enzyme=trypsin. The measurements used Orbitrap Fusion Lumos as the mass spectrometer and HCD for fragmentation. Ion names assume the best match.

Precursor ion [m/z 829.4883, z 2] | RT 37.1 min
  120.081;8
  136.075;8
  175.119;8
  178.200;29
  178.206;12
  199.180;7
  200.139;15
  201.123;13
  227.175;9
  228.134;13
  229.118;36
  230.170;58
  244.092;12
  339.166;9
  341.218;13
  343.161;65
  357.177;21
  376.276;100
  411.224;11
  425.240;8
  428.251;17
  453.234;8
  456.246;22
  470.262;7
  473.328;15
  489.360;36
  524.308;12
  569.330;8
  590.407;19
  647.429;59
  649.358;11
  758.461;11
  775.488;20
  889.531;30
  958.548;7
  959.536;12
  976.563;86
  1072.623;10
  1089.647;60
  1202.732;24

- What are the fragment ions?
  - 376.276: y1
- 489.360: y2
- 590.407: y3
- 647.429: y4
- 775.488: y5
- 889.531: y6
- 976.563: y7
- 1089.647: y8
- 1202.732: y9
- 229.118: b2
- 343.161: b3
- 456.246: b4
- 569.330: b5
- 758.461: y5-NH3
- 958.548: y7-H2O
- 959.536: y7-NH3
- 1072.623: y8-NH3
- 201.123: a2
- 428.251: a4
- 199.180: int(LL-CO)
- 200.139: int(NL-CO)
- 227.175: int(LL)
- 228.134: int(NL)
- 244.092: int(EN)
- 339.166: int(ENL-H2O)
- 341.218: int(NLL)
- 357.177: int(ENL)
- 470.262: int(ENLL)
- 230.170: tag ion

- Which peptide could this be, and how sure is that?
  VENLLLSNQGTIK(tmt) (near certain, 99%)

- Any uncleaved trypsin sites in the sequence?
  Count: 0.

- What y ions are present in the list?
  y1, y2, y3, y4, y5, y6, y7, y8 and y9.

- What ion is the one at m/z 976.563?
  That's y7 at m/z 976.563, in other words the last 7 residues (SNQGTIK), charge 1+.